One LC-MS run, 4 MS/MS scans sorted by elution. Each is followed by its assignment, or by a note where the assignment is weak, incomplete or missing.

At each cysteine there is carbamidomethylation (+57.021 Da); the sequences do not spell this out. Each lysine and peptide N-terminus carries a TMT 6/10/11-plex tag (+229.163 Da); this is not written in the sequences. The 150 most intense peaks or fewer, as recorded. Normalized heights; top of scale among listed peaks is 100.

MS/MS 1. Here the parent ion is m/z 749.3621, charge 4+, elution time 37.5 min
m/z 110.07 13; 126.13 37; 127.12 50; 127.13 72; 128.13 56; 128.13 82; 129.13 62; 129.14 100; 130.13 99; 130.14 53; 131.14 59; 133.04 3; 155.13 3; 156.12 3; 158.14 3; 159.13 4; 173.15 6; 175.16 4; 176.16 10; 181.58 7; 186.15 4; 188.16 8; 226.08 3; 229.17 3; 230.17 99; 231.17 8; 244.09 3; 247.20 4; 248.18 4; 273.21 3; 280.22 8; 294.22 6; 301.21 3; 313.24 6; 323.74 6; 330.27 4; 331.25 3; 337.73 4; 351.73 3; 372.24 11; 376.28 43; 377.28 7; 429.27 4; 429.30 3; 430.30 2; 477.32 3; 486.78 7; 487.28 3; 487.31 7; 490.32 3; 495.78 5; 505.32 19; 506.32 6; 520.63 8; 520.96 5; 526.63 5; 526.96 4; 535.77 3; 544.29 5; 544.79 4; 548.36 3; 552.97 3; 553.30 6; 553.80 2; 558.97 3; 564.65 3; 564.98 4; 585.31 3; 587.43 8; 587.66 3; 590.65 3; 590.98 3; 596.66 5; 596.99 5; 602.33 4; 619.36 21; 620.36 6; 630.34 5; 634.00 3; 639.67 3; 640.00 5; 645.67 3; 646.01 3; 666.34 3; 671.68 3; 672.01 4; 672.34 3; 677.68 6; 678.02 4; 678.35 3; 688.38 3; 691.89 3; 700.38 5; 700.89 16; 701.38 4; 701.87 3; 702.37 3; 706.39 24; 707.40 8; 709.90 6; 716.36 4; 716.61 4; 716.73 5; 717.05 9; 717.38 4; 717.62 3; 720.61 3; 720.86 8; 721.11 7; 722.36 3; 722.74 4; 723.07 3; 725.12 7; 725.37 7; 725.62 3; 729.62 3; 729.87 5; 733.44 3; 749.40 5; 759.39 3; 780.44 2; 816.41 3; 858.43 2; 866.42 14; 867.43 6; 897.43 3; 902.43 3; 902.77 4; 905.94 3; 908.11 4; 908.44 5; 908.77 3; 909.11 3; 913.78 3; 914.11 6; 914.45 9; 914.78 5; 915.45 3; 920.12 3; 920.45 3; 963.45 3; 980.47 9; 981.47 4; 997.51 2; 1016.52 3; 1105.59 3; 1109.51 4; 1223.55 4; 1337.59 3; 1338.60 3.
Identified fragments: y1 at 376.28 | y2 at 505.32 | y3 at 619.36 | y4 at 706.39 | y5 at 866.42 | y6 at 980.47 | y7 at 1109.51 | y8 at 1223.55 | y9 at 1337.59 | b1 at 587.43 | b1^2 at 294.22 | b2^2 at 337.73 | b5^2 at 535.77 | y2-18 at 487.31 | y3-17 at 602.33 | b3-98^2 at 372.24 | b4-98^2 at 429.27 | b5-98^2 at 486.78 | b6-98^2 at 544.29 | b8-98^2 at 780.44 | int. KDNN at 701.38 | immonium C(cam) at 133.04 | tag ion at 230.17 | reporter ion at 126.13 | reporter ion at 127.12 | reporter ion at 127.13 | reporter ion at 128.13 | reporter ion at 128.13 | reporter ion at 129.13 | reporter ion at 129.14 | reporter ion at 130.13 | reporter ion at 130.14 | reporter ion at 131.14 | tag ion M+1 at 231.17 | y1 M+1 at 377.28 | b5-98^2 M+1 at 487.28 | y2 M+1 at 506.32 | b6-98^2 M+1 at 544.79 | y3 M+1 at 620.36 | int. KDNN M+1 at 702.37 | y4 M+1 at 707.40 | y5 M+1 at 867.43 | y6 M+1 at 981.47 | y9 M+1 at 1338.60
First choice: KSS[Phospho]NDDKDNNENCSNEK [85%] / KS[Phospho]SNDDKDNNENCSNEK [10%]

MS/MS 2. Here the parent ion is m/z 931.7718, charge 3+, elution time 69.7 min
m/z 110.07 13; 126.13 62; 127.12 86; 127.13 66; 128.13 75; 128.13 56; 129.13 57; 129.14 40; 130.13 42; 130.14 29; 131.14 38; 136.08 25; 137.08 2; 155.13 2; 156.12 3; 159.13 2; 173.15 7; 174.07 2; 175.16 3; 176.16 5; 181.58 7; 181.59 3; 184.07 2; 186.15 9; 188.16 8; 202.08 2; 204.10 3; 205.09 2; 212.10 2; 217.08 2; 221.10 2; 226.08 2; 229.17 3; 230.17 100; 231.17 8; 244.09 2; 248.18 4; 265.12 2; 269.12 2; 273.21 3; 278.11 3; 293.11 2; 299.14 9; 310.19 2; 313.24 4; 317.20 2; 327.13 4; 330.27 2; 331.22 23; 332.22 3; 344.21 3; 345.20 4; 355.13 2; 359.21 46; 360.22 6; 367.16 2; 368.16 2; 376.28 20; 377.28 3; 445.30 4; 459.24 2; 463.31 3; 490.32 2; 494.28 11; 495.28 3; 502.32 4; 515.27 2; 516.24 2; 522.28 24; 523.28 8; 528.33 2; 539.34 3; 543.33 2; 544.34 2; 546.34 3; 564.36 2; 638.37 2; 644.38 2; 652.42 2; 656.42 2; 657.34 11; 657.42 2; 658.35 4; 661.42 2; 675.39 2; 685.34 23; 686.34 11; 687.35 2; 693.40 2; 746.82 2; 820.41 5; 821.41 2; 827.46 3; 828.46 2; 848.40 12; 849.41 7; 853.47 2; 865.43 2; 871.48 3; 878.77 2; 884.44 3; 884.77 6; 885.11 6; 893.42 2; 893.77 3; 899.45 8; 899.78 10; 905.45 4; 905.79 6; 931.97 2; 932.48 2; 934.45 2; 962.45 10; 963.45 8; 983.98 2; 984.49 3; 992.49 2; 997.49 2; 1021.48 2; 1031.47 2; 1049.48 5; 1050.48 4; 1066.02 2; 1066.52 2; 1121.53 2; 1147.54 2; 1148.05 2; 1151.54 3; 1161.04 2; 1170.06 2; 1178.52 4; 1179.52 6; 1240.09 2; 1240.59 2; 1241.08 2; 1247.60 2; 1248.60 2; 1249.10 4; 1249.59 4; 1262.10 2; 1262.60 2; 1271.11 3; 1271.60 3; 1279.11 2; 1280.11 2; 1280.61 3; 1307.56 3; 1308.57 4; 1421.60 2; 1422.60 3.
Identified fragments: y1 at 376.28 | y2 at 463.31 | y3 at 564.36 | y4 at 693.40 | b1 at 359.21 | b2 at 522.28 | b3 at 685.34 | b4 at 848.40 | b5 at 962.45 | b6 at 1049.48 | b7 at 1178.52 | b8 at 1307.56 | b9 at 1421.60 | y2-18 at 445.30 | y3-18 at 546.34 | y4-18 at 675.39 | b6-18 at 1031.47 | a1 at 331.22 | a2 at 494.28 | a3 at 657.34 | a4 at 820.41 | a5 at 934.45 | a6 at 1021.48 | int. NS-18 at 184.07 | int. NS at 202.08 | int. SE at 217.08 | int. EN-18 at 226.08 | int. EN at 244.09 | int. YN at 278.11 | int. YY-28 at 299.14 | int. YY at 327.13 | immonium Y at 136.08 | tag ion at 230.17 | reporter ion at 126.13 | reporter ion at 127.12 | reporter ion at 127.13 | reporter ion at 128.13 | reporter ion at 128.13 | reporter ion at 129.13 | reporter ion at 129.14 | reporter ion at 130.13 | reporter ion at 130.14 | reporter ion at 131.14 | immonium Y M+1 at 137.08 | tag ion M+1 at 231.17 | a1 M+1 at 332.22 | b1 M+1 at 360.22 | y1 M+1 at 377.28 | a2 M+1 at 495.28 | b2 M+1 at 523.28 | a3 M+1 at 658.35 | b3 M+1 at 686.34 | b3 M+2 at 687.35 | a4 M+1 at 821.41 | b4 M+1 at 849.41 | b5 M+1 at 963.45 | b6 M+1 at 1050.48 | b7 M+1 at 1179.52 | b8 M+1 at 1308.57 | b9 M+1 at 1422.60
First choice: EYYYNSEENAT[Phospho]TLGRETSK [55%] / EYYYNSEENATT[Phospho]LGRETSK [45%]

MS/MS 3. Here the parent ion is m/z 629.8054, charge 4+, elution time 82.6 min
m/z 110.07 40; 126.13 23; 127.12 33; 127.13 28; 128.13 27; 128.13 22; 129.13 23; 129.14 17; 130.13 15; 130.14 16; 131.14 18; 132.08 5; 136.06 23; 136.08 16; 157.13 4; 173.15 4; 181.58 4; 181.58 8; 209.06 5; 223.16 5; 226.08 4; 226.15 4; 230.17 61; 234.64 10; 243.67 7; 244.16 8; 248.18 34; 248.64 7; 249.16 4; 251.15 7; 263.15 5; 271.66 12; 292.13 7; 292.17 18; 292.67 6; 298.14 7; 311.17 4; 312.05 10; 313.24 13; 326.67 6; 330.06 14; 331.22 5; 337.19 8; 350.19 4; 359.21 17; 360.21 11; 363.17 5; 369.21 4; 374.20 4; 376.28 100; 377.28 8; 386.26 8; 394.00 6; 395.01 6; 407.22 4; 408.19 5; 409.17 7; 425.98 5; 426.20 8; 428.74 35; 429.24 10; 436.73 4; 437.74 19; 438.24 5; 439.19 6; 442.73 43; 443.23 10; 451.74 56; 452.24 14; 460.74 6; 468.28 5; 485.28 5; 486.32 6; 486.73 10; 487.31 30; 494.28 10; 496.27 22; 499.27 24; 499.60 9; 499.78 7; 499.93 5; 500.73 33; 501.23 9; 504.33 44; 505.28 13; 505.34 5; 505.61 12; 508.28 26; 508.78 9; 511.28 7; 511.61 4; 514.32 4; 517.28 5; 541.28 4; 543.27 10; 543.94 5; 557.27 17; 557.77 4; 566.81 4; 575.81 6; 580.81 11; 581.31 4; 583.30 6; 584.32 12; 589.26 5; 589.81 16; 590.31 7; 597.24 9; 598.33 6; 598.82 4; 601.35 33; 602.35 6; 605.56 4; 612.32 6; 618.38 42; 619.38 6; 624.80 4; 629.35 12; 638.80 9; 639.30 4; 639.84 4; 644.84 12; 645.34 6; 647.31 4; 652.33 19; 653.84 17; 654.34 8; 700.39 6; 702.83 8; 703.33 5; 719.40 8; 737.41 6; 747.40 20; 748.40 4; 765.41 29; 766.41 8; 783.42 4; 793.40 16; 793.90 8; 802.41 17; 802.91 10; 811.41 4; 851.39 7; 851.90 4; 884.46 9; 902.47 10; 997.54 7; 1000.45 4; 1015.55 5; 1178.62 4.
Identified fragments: y1 at 376.28 | y2 at 504.33 | y3 at 618.38 | b1 at 359.21 | b2 at 496.27 | b2^2 at 248.64 | b3 at 583.30 | b6 at 1000.45 | b6^2 at 500.73 | b7^2 at 557.27 | b8^2 at 638.80 | b8^3 at 426.20 | b9^2 at 702.83 | y2-18 at 486.32 | y2-17 at 487.31 | y2-17^2 at 244.16 | y3-17 at 601.35 | b4-98 at 652.33 | b4-98^2 at 326.67 | b5-98 at 765.41 | b6-98 at 902.47 | b6-98^2 at 451.74 | b7-98 at 1015.55 | b7-98^2 at 508.28 | b8-98 at 1178.62 | b8-98^2 at 589.81 | b9-98^2 at 653.84 | b12-98^2 at 851.39 | a1 at 331.22 | a2 at 468.28 | int. IH-28 at 223.16 | int. IH at 251.15 | int. YQ at 292.13 | immonium H at 110.07 | immonium Y at 136.08 | tag ion at 230.17 | reporter ion at 126.13 | reporter ion at 127.12 | reporter ion at 127.13 | reporter ion at 128.13 | reporter ion at 128.13 | reporter ion at 129.13 | reporter ion at 129.14 | reporter ion at 130.13 | reporter ion at 130.14 | reporter ion at 131.14 | y1 M+1 at 377.28 | b6-98^2 M+1 at 452.24 | b6^2 M+1 at 501.23 | y2 M+1 at 505.34 | b7-98^2 M+1 at 508.78 | b7^2 M+1 at 557.77 | b8-98^2 M+1 at 590.31 | y3-17 M+1 at 602.35 | y3 M+1 at 619.38 | b8^2 M+1 at 639.30 | b9-98^2 M+1 at 654.34 | b9^2 M+1 at 703.33 | b5-98 M+1 at 766.41 | b12-98^2 M+1 at 851.90
First choice: EHSS[Phospho]IHLYQLS[Phospho]DVNQK [90%] / EHS[Phospho]SIHLYQLS[Phospho]DVNQK [5%]

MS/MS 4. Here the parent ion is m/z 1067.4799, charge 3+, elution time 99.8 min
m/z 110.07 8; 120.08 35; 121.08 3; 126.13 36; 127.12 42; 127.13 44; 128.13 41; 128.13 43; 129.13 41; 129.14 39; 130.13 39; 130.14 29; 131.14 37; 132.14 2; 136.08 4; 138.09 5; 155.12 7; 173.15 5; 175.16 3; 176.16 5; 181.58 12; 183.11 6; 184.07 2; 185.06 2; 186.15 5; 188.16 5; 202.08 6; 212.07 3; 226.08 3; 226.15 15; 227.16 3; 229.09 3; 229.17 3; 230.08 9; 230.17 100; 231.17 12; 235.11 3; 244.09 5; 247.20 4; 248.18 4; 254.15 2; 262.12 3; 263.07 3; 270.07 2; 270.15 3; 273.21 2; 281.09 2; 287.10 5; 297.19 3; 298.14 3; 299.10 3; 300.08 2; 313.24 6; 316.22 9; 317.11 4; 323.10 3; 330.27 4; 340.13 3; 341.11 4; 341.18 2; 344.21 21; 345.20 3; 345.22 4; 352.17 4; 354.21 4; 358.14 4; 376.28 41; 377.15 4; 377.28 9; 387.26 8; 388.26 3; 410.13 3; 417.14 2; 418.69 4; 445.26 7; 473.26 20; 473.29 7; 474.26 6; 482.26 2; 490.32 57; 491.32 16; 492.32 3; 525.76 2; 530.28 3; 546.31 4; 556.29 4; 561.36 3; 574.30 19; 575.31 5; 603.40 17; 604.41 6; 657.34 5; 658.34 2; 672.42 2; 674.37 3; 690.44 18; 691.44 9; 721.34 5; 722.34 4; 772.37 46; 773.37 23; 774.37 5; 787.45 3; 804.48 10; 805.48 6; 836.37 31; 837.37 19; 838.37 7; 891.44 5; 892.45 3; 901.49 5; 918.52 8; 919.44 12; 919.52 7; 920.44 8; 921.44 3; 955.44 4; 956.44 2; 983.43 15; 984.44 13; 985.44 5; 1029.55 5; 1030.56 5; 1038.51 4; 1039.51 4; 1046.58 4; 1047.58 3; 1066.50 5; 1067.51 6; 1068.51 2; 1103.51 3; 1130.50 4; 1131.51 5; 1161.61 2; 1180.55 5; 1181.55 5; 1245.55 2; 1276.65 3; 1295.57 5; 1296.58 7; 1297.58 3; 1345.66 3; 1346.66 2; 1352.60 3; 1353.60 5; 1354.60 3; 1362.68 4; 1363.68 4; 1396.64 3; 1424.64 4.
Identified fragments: y1 at 376.28 | y2 at 490.32 | y3 at 603.40 | y4 at 690.44 | y5 at 804.48 | y6 at 918.52 | y7 at 1046.58 | y8 at 1161.61 | y10 at 1362.68 | b1 at 344.21 | b2 at 473.26 | b3 at 574.30 | b4 at 721.34 | b5 at 836.37 | b6 at 983.43 | b7 at 1130.50 | y2-17 at 473.29 | y4-18 at 672.42 | y5-17 at 787.45 | y6-17 at 901.49 | y7-17 at 1029.55 | y10-17 at 1345.66 | b3-18 at 556.29 | b4-64 at 657.34 | b5-64 at 772.37 | b6-64 at 919.44 | b7-64 at 1066.50 | b8-64 at 1180.55 | b9-64 at 1295.57 | b10-64 at 1352.60 | a1 at 316.22 | a2 at 445.26 | a3 at 546.31 | a6 at 955.44 | int. SN-18 at 184.07 | int. SN at 202.08 | int. NN at 229.09 | int. ND at 230.08 | int. DQ at 244.09 | int. FN at 262.12 | int. M[Oxidation]D at 263.07 | int. S[Phospho]I at 281.09 | int. NDG at 287.10 | int. SND-18 at 299.10 | int. SND at 317.11 | int. NDQ at 358.14 | int. FND at 377.15 | immonium F at 120.08 | tag ion at 230.17 | reporter ion at 126.13 | reporter ion at 127.12 | reporter ion at 127.13 | reporter ion at 128.13 | reporter ion at 128.13 | reporter ion at 129.13 | reporter ion at 129.14 | reporter ion at 130.13 | reporter ion at 130.14 | reporter ion at 131.14 | immonium F M+1 at 121.08 | reporter ion M+1 at 132.14 | tag ion M+1 at 231.17 | b1 M+1 at 345.22 | y1 M+1 at 377.28 | b2 M+1 at 474.26 | y2 M+1 at 491.32 | y2 M+2 at 492.32 | b3 M+1 at 575.31 | y3 M+1 at 604.41 | b4-64 M+1 at 658.34 | y4 M+1 at 691.44 | b4 M+1 at 722.34 | b5-64 M+1 at 773.37 | b5-64 M+2 at 774.37 | y5 M+1 at 805.48 | b5 M+1 at 837.37 | b5 M+2 at 838.37 | y6 M+1 at 919.52 | b6-64 M+1 at 920.44 | b6-64 M+2 at 921.44 | a6 M+1 at 956.44 | b6 M+1 at 984.44 | b6 M+2 at 985.44 | y7-17 M+1 at 1030.56 | y7 M+1 at 1047.58 | b7-64 M+1 at 1067.51 | b7-64 M+2 at 1068.51 | b7 M+1 at 1131.51 | b8-64 M+1 at 1181.55 | b9-64 M+1 at 1296.58 | b9-64 M+2 at 1297.58 | y10-17 M+1 at 1346.66 | y10 M+1 at 1363.68
First choice: NETM[Oxidation]DFFNDGAAS[Phospho]ISNDQNNSINK [90%] / NETM[Oxidation]DFFNDGAASIS[Phospho]NDQNNSINK [5%]

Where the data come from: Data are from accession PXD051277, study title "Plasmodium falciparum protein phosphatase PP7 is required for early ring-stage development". Sampled organism(s): Plasmodium falciparum 3D7. Conditions of this sample: strain: 3D7 DiCre PP7-HA:loxP; material: schizonts (saponin-lysed parasite pellet); medium: RPMI 1640 with Albumax II in human erythrocytes; extract: SMOAC phosphopeptide enrichment, basic reversed-phase fractionation; tmt channels: vehicle (DMSO) vs rapamycin-induced PP7 disruption, 5 each; fraction: fraction 4. Digestion was done with trypsin. The spectra come from Orbitrap Eclipse, and fragmentation was by HCD.